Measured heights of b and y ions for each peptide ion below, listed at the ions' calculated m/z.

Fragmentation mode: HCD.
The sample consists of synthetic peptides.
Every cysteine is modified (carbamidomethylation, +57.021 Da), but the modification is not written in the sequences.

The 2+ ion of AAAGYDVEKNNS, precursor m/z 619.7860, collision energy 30
106.050 : 50 = y1 | 136.074 : 400 = Imm-Y | 143.081 : 999 = b2 | 214.119 : 370 = b3 | 220.093 : 90 = y2 | 271.140 : 330 = b4 | 334.136 : 70 = y3 | 434.203 : 140 = b5 | 462.231 : 390 = y4 | 484.720 : 50 = y8++ |
548.749 : 40 = y10++ | 549.230 : 130 = b6 | 584.267 : 30 = y11++ | 591.273 : 509 = y5 | 648.299 : 70 = b7 | 690.342 : 350 = y6 | 777.341 : 40 = b8 | 805.369 : 659 = y7 | 905.436 : 30 = b9 | 968.432 : 230 = y8 |
1019.479 : 100 = b10 | 1025.453 : 460 = y9 | 1096.491 : 250 = y10

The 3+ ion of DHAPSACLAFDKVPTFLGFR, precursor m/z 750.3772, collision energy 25
175.119 : 26 = y1 | 253.093 : 500 = b2 | 324.130 : 526 = b3 | 419.235 : 26 = y7++ | 532.816 : 53 = y9++ | 657.301 : 26 = b12++ | 706.835 : 263 = b13++ | 837.462 : 605 = y7 | 852.367 : 26 = b8 | 914.974 : 26 = y16++ |
923.404 : 79 = b9 | 936.530 : 105 = y8 | 963.501 : 999 = y17++ | 999.019 : 447 = y18++ | 1064.625 : 26 = y9 | 1070.472 : 53 = b10 | 1179.652 : 53 = y10 | 1185.499 : 79 = b11 | 1326.720 : 26 = y11

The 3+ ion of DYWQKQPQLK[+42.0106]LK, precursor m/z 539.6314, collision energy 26
147.113 : 30 = y1 | 260.197 : 40 = y2 | 279.098 : 130 = b2 | 384.753 : 210 = y6++ | 430.302 : 60 = y3 | 465.177 : 60 = b3 | 512.829 : 320 = y8++ | 543.386 : 110 = y4 | 576.859 : 260 = y9++ | 593.235 : 10 = b4 |
669.898 : 999 = y10++ | 671.445 : 40 = y5 | 721.330 : 20 = b5 | 768.498 : 390 = y6 | 849.389 : 90 = b6 | 896.556 : 70 = y7 | 1024.651 : 70 = y8

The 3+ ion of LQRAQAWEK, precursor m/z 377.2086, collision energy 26
147.113 : 140 = y1 | 199.629 : 20 = b3++ | 242.150 : 20 = b2 | 276.155 : 80 = y2 | 299.177 : 10 = b5++ | 398.251 : 20 = b3 | 444.738 : 250 = y7++ | 462.235 : 70 = y3 | 469.288 : 20 = b4 | 508.767 : 999 = y8++ |
533.272 : 90 = y4 | 597.347 : 20 = b5 | 668.384 : 40 = b6 | 732.367 : 20 = y6

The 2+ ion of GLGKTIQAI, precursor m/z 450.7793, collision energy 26
132.102 : 869 = y1 | 171.113 : 430 = b2 | 203.139 : 909 = y2 | 228.134 : 30 = b3 | 331.198 : 80 = y3 | 349.713 : 300 = b7++ | 356.229 : 70 = b4 | 385.232 : 130 = b8++ | 422.269 : 20 = y8++ | 444.282 : 20 = y4 |
457.277 : 70 = b5 | 545.329 : 10 = y5 | 570.361 : 290 = b6 | 673.424 : 50 = y6 | 698.420 : 859 = b7 | 730.446 : 999 = y7 | 769.457 : 799 = b8

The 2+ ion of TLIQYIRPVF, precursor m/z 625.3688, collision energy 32
166.086 : 30 = y1 | 215.139 : 699 = b2 | 328.223 : 80 = b3 | 362.207 : 100 = y3 | 518.309 : 220 = y4 | 631.393 : 310 = y5 | 794.456 : 829 = y6 | 888.530 : 100 = b7 | 922.515 : 999 = y7 | 1035.599 : 619 = y8